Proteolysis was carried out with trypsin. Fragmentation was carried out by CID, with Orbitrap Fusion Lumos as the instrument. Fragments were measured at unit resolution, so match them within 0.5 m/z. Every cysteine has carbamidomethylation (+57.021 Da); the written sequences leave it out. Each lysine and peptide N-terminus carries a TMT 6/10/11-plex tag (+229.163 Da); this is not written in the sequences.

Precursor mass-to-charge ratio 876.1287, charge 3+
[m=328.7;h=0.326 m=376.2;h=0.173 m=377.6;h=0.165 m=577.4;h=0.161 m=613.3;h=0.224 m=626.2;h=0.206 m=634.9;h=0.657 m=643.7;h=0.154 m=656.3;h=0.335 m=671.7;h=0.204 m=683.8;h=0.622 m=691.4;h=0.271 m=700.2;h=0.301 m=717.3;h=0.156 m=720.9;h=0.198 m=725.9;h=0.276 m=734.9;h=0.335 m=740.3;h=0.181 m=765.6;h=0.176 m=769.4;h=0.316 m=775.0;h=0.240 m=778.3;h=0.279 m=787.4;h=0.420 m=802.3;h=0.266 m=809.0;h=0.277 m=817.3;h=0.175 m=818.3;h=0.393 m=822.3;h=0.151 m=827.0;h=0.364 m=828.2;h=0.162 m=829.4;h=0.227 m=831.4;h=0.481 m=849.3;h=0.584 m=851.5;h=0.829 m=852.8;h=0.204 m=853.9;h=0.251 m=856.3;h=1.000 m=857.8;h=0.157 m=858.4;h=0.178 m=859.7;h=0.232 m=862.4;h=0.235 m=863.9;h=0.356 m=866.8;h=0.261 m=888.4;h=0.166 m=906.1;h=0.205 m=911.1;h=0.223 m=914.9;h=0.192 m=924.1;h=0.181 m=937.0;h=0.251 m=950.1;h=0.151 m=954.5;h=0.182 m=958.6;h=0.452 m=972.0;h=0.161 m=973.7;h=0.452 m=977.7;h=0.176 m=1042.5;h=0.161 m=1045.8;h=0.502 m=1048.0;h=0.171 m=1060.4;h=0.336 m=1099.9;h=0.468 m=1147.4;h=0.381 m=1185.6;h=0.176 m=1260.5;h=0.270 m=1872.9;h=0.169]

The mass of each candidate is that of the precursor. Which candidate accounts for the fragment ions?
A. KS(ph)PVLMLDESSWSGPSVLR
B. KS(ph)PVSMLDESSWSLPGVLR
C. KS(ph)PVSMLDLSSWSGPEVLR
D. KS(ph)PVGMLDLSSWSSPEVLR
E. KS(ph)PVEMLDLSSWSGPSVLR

KS(ph)PVGMLDLSSWSSPEVLR (D).

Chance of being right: 99%
Annotation: 851.5 -> b3, 634.9 -> b8-H3PO4 2+, 683.8 -> b8 2+, 958.6 -> b14-H3PO4 2+, 973.7 -> y8, 787.4 -> y7, 1147.4 -> y10, 1060.4 -> y9, 656.3 -> b2-H3PO4, 734.9 -> b10-H3PO4 2+, 328.7 -> b2-H3PO4 2+, 700.2 -> y6, 778.3 -> b11-H3PO4 2+, 691.4 -> b9-H3PO4 2+, 1260.5 -> y11, 937.0 -> y17 2+, 775.0 -> b10-H2O 2+, 613.3 -> y5, 626.2 -> b7 2+, 914.9 -> b13-H3PO4 2+, 740.3 -> b9 2+, 1872.9 -> y17, 888.4 -> y16 2+, 377.6 -> b2 2+ or b3-H3PO4 2+, 577.4 -> b7-H3PO4 2+